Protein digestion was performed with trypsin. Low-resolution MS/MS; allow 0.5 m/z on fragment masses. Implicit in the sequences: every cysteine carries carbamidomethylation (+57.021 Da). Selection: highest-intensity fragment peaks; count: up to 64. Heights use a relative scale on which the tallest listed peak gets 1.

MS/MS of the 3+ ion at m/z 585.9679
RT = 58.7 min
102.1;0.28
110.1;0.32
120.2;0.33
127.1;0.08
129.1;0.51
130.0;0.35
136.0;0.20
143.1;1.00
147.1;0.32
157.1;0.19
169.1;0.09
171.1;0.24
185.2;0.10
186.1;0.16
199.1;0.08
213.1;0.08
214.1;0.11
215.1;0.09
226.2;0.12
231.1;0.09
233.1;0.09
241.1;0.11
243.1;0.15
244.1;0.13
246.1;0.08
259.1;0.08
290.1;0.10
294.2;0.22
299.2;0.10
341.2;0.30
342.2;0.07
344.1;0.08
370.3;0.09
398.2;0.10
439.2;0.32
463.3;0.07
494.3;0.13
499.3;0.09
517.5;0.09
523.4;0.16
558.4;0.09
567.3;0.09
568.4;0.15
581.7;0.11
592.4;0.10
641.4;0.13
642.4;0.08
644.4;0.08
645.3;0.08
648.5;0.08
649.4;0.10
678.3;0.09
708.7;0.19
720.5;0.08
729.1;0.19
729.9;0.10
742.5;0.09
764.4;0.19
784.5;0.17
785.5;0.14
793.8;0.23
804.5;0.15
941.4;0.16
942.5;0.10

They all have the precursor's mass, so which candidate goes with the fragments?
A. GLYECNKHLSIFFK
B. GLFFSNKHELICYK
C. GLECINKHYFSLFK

Answer: C

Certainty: very high
Peak annotations: imm. H 110.1 | imm. F 120.2 | y1-H2O 129.1 | imm. Y 136.0 | a2 143.1 | y1 147.1 | b2 171.1 | y2 294.2 | b6++ 344.1 | y4 494.3 | b9++ 558.4 | y9++ 592.4 | y5 641.4 | y11++ 729.1 | y6 804.5 | y7 941.4 | y7 iso1 942.5